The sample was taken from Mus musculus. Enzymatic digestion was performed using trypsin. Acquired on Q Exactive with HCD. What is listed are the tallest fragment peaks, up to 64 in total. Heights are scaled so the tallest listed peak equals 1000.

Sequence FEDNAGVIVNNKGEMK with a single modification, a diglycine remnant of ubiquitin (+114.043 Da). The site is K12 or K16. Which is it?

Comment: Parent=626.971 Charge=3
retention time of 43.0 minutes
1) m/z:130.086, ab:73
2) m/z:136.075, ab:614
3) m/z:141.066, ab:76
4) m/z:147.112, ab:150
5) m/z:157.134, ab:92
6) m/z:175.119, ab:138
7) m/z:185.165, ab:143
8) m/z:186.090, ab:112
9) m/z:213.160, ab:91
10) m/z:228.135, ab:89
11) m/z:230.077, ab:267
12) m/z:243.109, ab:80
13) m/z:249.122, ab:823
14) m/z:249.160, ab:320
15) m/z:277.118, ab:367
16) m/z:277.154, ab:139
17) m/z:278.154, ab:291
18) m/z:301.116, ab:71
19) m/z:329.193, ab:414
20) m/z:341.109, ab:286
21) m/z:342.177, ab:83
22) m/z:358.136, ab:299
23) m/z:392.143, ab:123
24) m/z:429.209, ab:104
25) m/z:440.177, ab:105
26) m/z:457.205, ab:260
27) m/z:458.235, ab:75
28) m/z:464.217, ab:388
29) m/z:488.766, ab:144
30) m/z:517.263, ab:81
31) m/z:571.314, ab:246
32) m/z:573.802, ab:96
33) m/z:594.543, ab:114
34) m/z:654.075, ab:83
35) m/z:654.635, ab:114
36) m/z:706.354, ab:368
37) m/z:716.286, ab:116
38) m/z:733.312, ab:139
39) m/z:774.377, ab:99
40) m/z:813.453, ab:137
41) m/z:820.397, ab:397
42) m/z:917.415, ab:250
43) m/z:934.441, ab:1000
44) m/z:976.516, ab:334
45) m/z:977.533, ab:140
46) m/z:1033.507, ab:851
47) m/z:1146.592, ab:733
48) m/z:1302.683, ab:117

Fits K12, not K16: y1 at 147.112, y2 at 278.154 and y4 at 464.217. The site turns out to be K12: FEDNAGVIVNNK[+114.0429]GEMK.

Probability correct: 99%
Marked peaks:
* 147.112 = y1
* 278.154 = y2
* 464.217 = y4
* 706.354 = y5
* 820.397 = y6
* 934.441 = y7
* 1033.507 = y8
* 517.263 = y8++
* 1146.592 = y9
* 573.802 = y9++
* 1302.683 = y11
* 277.118 = b2
* 392.143 = b3
* 733.312 = b7
* 130.086 = y1-NH3
* 917.415 = y7-NH3
* 716.286 = b7-NH3
* 249.122 = a2
* 185.165 = internal VI-CO
* 213.160 = internal VI
* 228.135 = internal AGV
* 230.077 = internal DN
* 243.109 = internal NAG
* 301.116 = internal DNA
* 342.177 = internal NAGV
* 358.136 = internal DNAG
* 429.209 = internal K[+114.0429]GE